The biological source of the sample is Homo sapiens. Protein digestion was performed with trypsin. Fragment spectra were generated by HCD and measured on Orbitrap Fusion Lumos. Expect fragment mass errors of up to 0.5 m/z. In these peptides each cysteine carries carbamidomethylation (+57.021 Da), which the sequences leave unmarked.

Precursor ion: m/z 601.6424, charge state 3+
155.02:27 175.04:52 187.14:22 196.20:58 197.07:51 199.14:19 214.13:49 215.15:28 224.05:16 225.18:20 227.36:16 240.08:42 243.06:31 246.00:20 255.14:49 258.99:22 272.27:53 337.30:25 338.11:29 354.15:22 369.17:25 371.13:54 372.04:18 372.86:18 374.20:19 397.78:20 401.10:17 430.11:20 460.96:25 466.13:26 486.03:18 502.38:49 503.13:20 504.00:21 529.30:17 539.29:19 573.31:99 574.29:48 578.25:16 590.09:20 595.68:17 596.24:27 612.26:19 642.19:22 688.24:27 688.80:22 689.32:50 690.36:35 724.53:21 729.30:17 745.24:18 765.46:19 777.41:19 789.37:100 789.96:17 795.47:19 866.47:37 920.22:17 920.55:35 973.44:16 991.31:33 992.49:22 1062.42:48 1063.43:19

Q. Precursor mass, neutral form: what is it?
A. Using (m/z − 1.00728) × 3, the mass is 1801.905 Da.

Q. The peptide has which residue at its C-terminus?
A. Arginine [R].

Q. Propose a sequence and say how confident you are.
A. QLLEEKAAMTDAMVPR
Certainty: 99%

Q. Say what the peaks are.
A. [(175.04, "y1"), (214.13, "a2"), (224.05, "b2-H2O"), (272.27, "y2"), (338.11, "b3-NH3"), (354.15, "y3-NH3"), (371.13, "y3"), (372.04, "y3 isotope"), (397.78, "y11^3+ or b7-H2O^2+"), (460.96, "y8^2+"), (466.13, "b4-H2O"), (502.38, "y4"), (573.31, "y5"), (574.29, "y5 isotope"), (688.24, "y6"), (789.37, "y7"), (795.47, "b7-NH3"), (920.55, "y8"), (991.31, "y9"), (992.49, "y9 isotope"), (1062.42, "y10"), (1063.43, "y10 isotope")]

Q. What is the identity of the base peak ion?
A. The peak at m/z 789.37 comes from y7, that is, the last 7 residues (TDAMVPR), charge 1+.